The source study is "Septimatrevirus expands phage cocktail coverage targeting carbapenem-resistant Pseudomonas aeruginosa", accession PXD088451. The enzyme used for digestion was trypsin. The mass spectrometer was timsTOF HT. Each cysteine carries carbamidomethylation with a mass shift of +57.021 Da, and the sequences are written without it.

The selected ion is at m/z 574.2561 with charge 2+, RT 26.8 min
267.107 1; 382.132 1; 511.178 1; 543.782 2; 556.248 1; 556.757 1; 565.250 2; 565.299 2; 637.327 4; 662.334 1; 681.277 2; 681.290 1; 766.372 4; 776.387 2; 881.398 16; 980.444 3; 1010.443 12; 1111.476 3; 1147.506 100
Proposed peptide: HEDEGIYER - 0.99
PTMs: none | Formula: C48H70N14O19 | Error: +3.0 ppm | Cleavages seen: 5 of 8 | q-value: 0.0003 | Neutral mass: 1146.498 Da | Residues whose order the peaks leave open: G5-I6, Y7-R9
Labelled peaks: [(637.327, "y5"), (766.372, "y6"), (881.398, "y7"), (1010.443, "y8"), (267.107, "b2"), (382.132, "b3"), (511.178, "b4"), (681.290, "b6"), (565.250, "p-H2O 2+"), (1147.506, "p")]